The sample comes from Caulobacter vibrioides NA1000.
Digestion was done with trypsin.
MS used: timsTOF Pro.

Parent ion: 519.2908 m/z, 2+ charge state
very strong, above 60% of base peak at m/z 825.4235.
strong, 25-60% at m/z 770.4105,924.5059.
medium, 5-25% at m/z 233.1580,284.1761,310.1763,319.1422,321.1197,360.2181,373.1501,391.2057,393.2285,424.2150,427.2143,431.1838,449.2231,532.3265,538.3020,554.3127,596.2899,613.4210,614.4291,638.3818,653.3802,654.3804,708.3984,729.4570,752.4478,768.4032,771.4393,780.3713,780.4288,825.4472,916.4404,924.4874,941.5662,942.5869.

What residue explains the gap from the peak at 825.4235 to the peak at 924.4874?
The peaks are 99.0639 apart, matching valine (V) with residue mass 99.0684.

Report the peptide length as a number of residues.
Its length is 9 residues.

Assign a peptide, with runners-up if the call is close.
  LVGDFLFAR, probability 99%

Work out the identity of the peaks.
y7+ = 825.4235, y3+ = 393.2285, y8+ = 924.4874, y5+ = 653.3802, y6+ = 768.4032

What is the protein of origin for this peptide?
Octaprenyl diphosphate synthase (CCNA_02198, A0A0H3C986), residues 122 to 130.